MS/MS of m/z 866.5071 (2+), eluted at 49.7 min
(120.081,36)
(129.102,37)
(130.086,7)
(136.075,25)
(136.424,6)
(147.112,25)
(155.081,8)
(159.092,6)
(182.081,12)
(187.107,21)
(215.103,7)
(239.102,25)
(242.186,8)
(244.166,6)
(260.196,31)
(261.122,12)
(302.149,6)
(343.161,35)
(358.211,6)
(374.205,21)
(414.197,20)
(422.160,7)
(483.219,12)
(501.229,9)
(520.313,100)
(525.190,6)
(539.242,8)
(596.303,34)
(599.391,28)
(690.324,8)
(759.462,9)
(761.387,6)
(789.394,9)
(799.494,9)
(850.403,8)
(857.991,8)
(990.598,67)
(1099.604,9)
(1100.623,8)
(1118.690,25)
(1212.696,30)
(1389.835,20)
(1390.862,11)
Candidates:
1. DVQASLKPIFIPYLK [high]
Modifications: none
Formula: C84H134N18O21
Theoretical neutral mass: 1730.9971 Da
Precursor mass error: +1.5 ppm
Cleavages seen: 10 of 14
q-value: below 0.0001
Observed mass: 1731.000 Da
Order taken from the database: D1-V2, P8-F10, P12-Y13
Peaks accounted for:
* 120.08 = imm F
* 129.10 = y1-18
* 130.09 = y1-17
* 136.08 = imm Y
* 147.11 = y1
* 187.11 = a2
* 215.10 = b2
* 242.19 = y2-18
* 260.20 = y2
* 261.12 = internal-PY
* 343.16 = b3
* 358.21 = internal-PIF
* 374.21 = internal-IPY
* 414.20 = b4
* 483.22 = b5-18
* 501.23 = b5
* 520.31 = y4
* 596.30 = b6-18
* 759.46 = y13(2+)
* 857.99 = p-17(2+)
* 990.60 = y8
* 1099.60 = b10
* 1118.69 = y9
* 1212.70 = b11
* 1389.84 = y12

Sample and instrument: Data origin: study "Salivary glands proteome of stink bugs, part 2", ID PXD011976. The sample comes from Nezara viridula. Salivary glands from four mature females dissected, crushed and sonicated in extraction buffer; reduced, alkylated, cleaned up with a 2D Clean-Up Kit, digested in solution with trypsin; LC-MS/MS on Q Exactive Plus, positive ion mode. Conditions of this sample: material: salivary glands; sex and stage: mature female; extract: soluble protein extract, trypsin digest. Digestion was done with trypsin. The mass spectrometer was Q Exactive Plus.